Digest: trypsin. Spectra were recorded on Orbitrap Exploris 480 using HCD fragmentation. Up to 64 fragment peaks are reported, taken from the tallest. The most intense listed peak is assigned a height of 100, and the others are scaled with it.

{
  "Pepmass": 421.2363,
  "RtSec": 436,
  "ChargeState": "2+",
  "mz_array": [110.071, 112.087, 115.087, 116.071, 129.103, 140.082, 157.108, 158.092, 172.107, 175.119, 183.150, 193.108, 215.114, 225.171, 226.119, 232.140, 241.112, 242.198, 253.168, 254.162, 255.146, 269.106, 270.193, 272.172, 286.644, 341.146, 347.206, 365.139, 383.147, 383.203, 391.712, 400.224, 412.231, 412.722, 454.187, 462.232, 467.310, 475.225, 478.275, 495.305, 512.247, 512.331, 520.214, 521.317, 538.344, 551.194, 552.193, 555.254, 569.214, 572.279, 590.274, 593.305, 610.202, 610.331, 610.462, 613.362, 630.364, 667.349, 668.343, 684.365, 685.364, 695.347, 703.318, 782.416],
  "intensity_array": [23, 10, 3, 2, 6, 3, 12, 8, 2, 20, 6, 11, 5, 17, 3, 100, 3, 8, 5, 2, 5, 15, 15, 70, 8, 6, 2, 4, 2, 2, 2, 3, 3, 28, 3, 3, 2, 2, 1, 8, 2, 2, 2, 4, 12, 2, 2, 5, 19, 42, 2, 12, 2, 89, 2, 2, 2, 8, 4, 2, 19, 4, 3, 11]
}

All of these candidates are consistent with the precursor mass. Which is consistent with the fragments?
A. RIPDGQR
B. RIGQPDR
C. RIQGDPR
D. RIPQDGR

Candidate D. A count of matched b and y ions gives 7 for A, 6 for B, 7 for C and 10 for D.

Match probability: 0.99
Ion assignments: 232.140 y2, 610.331 b5, 572.279 y5, 412.722 precursor-NH3++, 175.119 y1, 685.364 y6, 270.193 b2, 157.108 y1-H2O, 593.305 b5-NH3, 112.087 immonium R-NH3, 242.198 a2, 286.644 y5++, 158.092 y1-NH3, 495.305 b4, 667.349 b6, 341.146 internal PQD, 253.168 b2-NH3, 215.114 y2-NH3, 555.254 y5-NH3, 668.343 y6-NH3, 412.231 precursor-H2O++, 226.119 internal PQ, 475.225 y4, 467.310 a4, 478.275 b4-NH3
Likely co-fragmented peptide: HMNADPR (2+, m/z 420.69): 269.106 b2, 272.172 y2, 383.147 b3, 454.187 b4, 569.214 b5, 703.318 y6